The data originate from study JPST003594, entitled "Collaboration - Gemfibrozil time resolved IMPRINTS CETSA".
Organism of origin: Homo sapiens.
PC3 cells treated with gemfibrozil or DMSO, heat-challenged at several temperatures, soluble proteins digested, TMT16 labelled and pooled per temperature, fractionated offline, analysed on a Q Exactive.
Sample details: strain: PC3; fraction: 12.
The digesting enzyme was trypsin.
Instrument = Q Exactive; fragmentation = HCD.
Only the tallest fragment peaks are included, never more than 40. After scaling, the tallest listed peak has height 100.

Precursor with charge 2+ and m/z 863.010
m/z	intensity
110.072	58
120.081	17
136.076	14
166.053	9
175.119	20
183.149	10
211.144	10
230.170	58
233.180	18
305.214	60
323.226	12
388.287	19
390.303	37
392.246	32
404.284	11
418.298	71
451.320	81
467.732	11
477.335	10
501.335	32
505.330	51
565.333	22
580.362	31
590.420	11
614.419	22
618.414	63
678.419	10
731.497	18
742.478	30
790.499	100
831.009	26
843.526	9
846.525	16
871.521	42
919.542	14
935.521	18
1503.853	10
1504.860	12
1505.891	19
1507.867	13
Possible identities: {"(tmtpro)-LM(ox)LQEPLEK(tmtpro)": "very strong"}
Modified residues: a TMTpro tag on the N-terminus, oxidation on M2 and a TMTpro tag on K9
Molecular formula: C65[13C]14H135N13[15N]4O22S
Theoretical neutral mass: 1724.0039 Da
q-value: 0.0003
Source protein: Cytochrome c oxidase assembly protein COX19 (COX19, Q49B96)
Observed mass: 1724.005 Da
Interpreted peaks: 790.499 y4, 451.320 y1, 418.298 b1, 305.214 tag ion, 871.521 b5-CH4SO, 390.303 a1, 501.335 b2-CH4SO, 580.362 y2, 742.478 b4-CH4SO, 831.009 prec-CH4SO^2, 614.419 b3-CH4SO, 565.333 b2, 935.521 b5, 919.542 y5, 678.419 b3